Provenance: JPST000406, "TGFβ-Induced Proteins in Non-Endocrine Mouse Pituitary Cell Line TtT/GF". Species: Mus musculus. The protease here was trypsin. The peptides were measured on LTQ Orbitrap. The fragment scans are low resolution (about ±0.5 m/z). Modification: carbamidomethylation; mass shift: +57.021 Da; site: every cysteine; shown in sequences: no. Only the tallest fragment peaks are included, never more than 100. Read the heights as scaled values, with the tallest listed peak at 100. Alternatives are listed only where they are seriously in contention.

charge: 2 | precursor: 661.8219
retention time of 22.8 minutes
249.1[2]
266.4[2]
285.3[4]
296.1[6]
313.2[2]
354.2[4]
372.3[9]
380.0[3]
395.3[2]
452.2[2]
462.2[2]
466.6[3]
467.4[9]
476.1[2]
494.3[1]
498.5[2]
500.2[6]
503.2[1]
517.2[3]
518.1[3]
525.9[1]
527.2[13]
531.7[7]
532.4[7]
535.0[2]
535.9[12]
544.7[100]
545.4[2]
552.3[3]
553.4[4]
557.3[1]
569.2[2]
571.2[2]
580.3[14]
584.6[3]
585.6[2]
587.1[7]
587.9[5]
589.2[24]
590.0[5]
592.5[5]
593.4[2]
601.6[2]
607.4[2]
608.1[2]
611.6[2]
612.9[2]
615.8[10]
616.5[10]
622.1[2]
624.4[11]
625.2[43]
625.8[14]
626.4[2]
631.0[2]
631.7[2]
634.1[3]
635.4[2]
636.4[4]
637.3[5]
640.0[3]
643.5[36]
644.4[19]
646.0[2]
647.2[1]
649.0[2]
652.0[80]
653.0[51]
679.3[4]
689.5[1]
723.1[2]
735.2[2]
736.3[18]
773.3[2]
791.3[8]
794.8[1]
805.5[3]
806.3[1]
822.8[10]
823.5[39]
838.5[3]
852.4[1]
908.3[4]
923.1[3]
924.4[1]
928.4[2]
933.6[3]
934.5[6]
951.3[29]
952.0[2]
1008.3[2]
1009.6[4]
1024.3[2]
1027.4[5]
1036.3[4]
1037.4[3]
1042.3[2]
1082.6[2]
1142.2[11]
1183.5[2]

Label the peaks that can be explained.
y(2) = 296.1 | b(3)-18 = 354.2 | b(3) = 372.3 | y(3) = 395.3 | y(8)-18^2+ = 467.4 | b(4) = 500.2 | y(4) = 532.4 | y(9)-18^2+ = 535.9 | y(9)^2+ = 544.7 | b(5)-18 = 569.2 | y(10)^2+ = 580.3 | b(5) = 587.1 | y(5) = 679.3 | y(6) = 736.3 | b(7) = 791.3 | y(7) = 823.5 | y(8)-17 = 934.5 | y(8) = 951.3 | b(9)-18 = 1009.6 | b(9) = 1027.4 | b(10) = 1142.2

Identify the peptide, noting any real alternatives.
1) YAHQSGFHVDR(+6.02), probability 99%

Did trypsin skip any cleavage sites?
No missed sites.